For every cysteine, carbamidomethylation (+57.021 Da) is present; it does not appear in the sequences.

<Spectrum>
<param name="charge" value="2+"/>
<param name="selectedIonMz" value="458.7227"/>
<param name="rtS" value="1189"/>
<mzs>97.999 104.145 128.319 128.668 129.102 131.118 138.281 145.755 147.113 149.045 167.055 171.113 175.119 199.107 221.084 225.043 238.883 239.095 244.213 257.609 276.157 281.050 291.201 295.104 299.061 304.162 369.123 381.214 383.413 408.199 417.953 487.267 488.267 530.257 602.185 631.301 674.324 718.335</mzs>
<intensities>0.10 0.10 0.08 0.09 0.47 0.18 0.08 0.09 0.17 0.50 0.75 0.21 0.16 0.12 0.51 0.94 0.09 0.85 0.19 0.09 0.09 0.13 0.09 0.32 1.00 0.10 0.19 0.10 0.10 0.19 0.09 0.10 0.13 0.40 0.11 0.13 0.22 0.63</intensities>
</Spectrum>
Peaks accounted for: [(171.113, "a2+"), (175.119, "y1+"), (199.107, "b2+"), (304.162, "y2+"), (408.199, "y7++"), (530.257, "y4+"), (631.301, "y5+"), (718.335, "y6+")]
Matches:
#1 TPSTPEER, near certain
Formula: C37H61N11O16
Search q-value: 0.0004
Organism: Entamoeba histolytica
Neutral mass: 915.431 Da
Order not shown by the fragments: P5-E6

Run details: Species of origin: Entamoeba histolytica HM-1:IMSS. Experimental condition: strain: HM-1:IMSS; material: trophozoites; genotype: HA-EhRacM overexpression; treatment: DSP crosslinking; medium: BIS medium; extract: anti-HA co-immunoprecipitation eluate. Peptides were produced with trypsin as the protease. The peptides were measured on Orbitrap Fusion Lumos.